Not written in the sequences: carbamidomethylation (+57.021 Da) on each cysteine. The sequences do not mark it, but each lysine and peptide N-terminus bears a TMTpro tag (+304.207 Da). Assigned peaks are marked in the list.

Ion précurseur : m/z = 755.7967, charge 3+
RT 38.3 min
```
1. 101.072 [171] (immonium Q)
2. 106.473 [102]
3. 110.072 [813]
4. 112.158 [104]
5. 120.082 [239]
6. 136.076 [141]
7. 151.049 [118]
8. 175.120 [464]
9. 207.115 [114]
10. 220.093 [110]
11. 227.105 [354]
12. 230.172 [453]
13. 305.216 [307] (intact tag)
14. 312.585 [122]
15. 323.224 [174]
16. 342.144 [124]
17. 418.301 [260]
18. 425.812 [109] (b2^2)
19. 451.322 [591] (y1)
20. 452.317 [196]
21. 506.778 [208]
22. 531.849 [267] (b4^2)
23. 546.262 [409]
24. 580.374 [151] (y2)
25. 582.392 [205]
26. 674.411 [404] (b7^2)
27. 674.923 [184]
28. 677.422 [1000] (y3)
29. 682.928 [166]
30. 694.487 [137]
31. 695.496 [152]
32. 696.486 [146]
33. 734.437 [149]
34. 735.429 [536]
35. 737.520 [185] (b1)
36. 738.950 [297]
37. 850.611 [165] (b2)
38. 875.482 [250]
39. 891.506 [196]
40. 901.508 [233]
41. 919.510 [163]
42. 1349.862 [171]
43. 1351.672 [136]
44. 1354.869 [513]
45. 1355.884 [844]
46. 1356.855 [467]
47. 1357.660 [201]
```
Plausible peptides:
1. KLPDGIDQLPEK (confidence 98%)
Formula: C84[13C]21H176N18[15N]6O29 | Calculated mass: 2264.3562 Da | Explained intensity: 26% | Cleavages seen: 7 of 11 | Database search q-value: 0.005 | From protein: MORC family CW-type zinc finger protein 3 (Morc3, F7BJB9) | Stretches of unproven order: P3-D4, G5-D7, Q8-L9

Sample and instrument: The material is from Mus musculus. Conditions of this sample: material: medial prefrontal cortex. Digestion enzyme: trypsin. The mass spectrometer used for acquisition was Orbitrap Fusion Lumos.